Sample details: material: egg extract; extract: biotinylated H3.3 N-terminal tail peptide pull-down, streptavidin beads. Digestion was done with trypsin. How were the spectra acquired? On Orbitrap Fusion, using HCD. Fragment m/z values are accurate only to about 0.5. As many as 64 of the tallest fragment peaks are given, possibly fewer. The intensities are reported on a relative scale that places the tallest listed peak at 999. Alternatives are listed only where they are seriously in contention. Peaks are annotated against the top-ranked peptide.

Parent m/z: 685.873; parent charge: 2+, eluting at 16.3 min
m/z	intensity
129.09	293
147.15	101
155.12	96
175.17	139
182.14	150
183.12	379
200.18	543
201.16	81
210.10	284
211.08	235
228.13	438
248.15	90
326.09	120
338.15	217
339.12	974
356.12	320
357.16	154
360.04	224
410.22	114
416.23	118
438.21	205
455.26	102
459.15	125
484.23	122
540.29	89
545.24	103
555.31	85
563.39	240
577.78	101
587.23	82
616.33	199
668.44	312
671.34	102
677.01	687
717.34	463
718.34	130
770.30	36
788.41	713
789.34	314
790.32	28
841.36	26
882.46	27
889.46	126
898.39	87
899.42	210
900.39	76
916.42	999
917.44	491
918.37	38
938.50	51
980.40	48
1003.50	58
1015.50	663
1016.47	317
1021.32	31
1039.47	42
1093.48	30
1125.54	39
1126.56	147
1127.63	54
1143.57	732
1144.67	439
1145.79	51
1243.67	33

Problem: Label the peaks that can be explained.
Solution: {"175.17": "y1", "200.18": "a2", "210.10": "b2-H2O", "228.13": "b2", "338.15": "b3-H2O", "339.12": "b3-NH3", "356.12": "b3", "416.23": "y3", "438.21": "b4-NH3", "455.26": "b4", "545.24": "y4", "555.31": "a5", "563.39": "y10-H2O(2+)", "616.33": "y5", "677.01": "precursor-H2O(2+)", "717.34": "y6", "718.34": "y6 M+1", "770.30": "y7-H2O", "788.41": "y7", "789.34": "y7 M+1", "898.39": "y8-H2O", "899.42": "y8-NH3", "900.39": "y8-NH3 M+1", "916.42": "y8", "917.44": "y8 M+1", "938.50": "b9-NH3", "1015.50": "y9", "1016.47": "y9 M+1", "1125.54": "y10-H2O", "1126.56": "y10-NH3", "1127.63": "y10-NH3 M+1", "1143.57": "y10", "1144.67": "y10 M+1"}

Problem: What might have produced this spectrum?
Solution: QVQVQATAEQIR
How sure: firm